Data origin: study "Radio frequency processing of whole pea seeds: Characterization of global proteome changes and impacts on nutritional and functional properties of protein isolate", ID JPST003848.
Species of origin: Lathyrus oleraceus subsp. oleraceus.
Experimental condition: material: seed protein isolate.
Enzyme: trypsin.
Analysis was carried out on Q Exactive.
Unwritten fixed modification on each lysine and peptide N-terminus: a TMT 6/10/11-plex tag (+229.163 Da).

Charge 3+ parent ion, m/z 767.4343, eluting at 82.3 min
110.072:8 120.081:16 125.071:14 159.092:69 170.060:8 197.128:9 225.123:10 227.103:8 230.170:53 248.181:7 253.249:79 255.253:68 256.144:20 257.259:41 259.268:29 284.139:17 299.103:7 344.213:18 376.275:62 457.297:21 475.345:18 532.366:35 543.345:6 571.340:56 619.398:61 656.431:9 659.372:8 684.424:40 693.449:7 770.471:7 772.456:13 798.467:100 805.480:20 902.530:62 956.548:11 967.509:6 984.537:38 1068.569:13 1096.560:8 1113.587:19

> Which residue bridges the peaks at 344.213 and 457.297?
The spacing of 113.084 matches leucine or isoleucine (L/I), whose residue mass is 113.084.

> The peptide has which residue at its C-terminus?
It is lysine (K).

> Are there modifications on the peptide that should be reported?
Nope.

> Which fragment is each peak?
y1 +K (376.28); y2 +V (475.35); y3 +G (532.37); y4 +S (619.40); y5 +W (805.48); y6 +P (902.53); b1 +N (344.21); b2 +L (457.30); b3 +N (571.34); b4 +L (684.42); b5 +N (798.47); b6 +W (984.54); b7 +E (1113.59); y7-NH3 (956.55); b7-NH3 (1096.56); a3 (543.35); a4 (656.43); a5 (770.47); PW-CO internal (256.14); PW internal (284.14); Imm-W (159.09); whole tag (230.17)

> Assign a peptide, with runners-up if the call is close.
NLNLNWELTAPWSGVK 0.99

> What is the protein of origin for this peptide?
soluble epoxide hydrolase (KIW84_030578, A0A9D4XT00, Pisum sativum), residues 235 to 250.